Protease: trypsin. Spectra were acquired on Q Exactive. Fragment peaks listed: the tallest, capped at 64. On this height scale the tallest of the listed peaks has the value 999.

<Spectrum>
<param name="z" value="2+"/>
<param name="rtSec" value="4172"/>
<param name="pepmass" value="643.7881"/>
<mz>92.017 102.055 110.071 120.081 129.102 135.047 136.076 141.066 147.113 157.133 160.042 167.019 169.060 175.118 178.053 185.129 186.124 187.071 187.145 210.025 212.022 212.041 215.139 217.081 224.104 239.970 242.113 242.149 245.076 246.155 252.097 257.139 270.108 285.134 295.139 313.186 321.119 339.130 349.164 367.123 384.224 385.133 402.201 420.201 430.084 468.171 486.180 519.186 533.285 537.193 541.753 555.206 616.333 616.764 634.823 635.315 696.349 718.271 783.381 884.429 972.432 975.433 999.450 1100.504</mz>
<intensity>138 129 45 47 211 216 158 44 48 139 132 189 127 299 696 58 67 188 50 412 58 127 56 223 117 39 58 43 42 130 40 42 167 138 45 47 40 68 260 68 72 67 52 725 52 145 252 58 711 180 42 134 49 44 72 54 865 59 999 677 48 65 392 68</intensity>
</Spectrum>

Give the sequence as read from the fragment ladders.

The precursor at m/z 643.7881 with charge 2+ has a neutral mass of 1285.562 Da.

y ladder from the C-terminus, baseline water + proton = 19.018:
y1 175.118: +156.100 = R
y2 246.155: +71.037 = A
y3 349.164: +103.009 = C
y4 420.201: +71.037 = A
y5 533.285: +113.084 = L/I
y6 696.349: +163.064 = Y
y7 783.381: +87.032 = S
y8 884.429: +101.048 = T
y9 999.450: +115.021 = D
y10 1100.504: +101.054 = T
The whole peptide (MH+) lies 186.06 above the last y ion, matching maybe W, or A + D, or E + G; order not shown

Result: [186.06]TDTSYLACAR, incomplete where a mass is shown. L = Leu or Ile.

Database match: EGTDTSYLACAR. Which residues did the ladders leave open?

Gap 186.06 -> EG (186.064)
Total: 1285.561 Da calculated, 1285.562 Da from the precursor.

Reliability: almost certain, 99%
Peak assignments: 102.055 [a1] | 136.076 [immonium Y] | 157.133 [LA-CO internal] | 169.060 [b2-H2O] | 175.118 [y1] | 185.129 [LA internal] | 187.071 [b2] | 217.081 [TD internal] | 246.155 [y2] | 270.108 [b3-H2O] | 349.164 [y3] | 385.133 [b4-H2O] | 420.201 [y4] | 486.180 [b5-H2O] | 533.285 [y5] | 541.753 [y10-H2O(2+)] | 696.349 [y6] | 783.381 [y7] | 884.429 [y8] | 999.450 [y9] | 1100.504 [y10]